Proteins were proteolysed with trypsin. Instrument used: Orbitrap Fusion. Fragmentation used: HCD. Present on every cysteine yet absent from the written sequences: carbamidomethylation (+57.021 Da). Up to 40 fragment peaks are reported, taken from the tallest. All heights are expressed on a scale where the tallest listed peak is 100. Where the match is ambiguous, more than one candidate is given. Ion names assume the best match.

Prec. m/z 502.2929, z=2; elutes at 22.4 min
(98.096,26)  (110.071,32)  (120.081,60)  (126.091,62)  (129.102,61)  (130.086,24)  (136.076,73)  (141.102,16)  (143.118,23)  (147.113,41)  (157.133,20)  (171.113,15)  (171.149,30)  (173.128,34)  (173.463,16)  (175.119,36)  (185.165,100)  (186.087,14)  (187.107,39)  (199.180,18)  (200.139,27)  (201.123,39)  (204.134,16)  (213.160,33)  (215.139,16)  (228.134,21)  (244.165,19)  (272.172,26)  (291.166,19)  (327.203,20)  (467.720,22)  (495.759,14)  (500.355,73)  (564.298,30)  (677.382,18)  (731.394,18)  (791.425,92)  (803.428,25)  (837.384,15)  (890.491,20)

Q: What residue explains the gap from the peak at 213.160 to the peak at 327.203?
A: The two peaks differ by 114.043; this matches asparagine (N), residue mass 114.043.

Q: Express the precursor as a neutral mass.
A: Using (m/z − 1.00728) × 2, the mass is 1002.571 Da.

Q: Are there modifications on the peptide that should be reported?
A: No modification to report.

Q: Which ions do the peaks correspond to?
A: y1 +K at 147.113 | y2 +G at 204.134 | y3 +S at 291.166 | y6 +SSV at 564.298 | y7 +L at 677.382 | y8 +N at 791.425 | y9 +V at 890.491 | b2 +IV at 213.160 | b3 +N at 327.203 | y1-H2O at 129.102 | y1-NH3 at 130.086 | y2-NH3 at 187.107 | a2 at 185.165

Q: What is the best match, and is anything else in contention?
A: IVNLSSVSGK (secure, 99%)